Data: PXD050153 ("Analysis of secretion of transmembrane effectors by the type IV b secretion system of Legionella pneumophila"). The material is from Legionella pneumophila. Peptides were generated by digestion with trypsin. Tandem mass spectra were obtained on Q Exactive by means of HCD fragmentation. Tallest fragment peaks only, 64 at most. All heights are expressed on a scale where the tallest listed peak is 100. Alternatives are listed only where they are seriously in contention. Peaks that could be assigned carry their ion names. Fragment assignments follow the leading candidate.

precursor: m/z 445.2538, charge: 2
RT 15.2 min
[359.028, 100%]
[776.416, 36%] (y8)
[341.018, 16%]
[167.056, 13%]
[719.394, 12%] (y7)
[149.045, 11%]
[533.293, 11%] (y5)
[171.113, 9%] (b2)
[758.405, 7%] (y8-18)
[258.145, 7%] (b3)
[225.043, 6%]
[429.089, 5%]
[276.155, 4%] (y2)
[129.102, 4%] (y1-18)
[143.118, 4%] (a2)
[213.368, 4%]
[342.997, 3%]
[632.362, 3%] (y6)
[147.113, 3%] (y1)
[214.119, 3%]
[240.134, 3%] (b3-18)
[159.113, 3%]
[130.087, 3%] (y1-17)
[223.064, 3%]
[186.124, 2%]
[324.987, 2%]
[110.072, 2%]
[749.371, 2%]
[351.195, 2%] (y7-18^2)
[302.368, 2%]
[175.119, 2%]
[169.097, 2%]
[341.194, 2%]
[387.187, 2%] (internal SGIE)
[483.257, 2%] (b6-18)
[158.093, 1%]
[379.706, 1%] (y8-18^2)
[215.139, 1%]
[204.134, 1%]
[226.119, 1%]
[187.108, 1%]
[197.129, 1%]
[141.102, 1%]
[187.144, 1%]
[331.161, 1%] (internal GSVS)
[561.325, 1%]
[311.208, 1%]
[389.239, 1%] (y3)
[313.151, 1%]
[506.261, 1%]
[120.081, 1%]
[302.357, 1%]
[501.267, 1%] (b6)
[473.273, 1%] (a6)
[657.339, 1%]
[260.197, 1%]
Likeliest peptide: IGSVSGIEK
Est. probability: 99%
Runners-up: none found
Modifications: none; Molecular formula: C38H68N10O14; Mass error: +1.6 ppm; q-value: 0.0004; Source protein: UDP-N-acetylglucosamine--N-acetylmuramyl-(pentapeptide) pyrophosphoryl-undecaprenol N-acetylglucosamine transferase (murG, Q5ZXC4); Protein's organism: Legionella pneumophila; Observed mass: 888.493 Da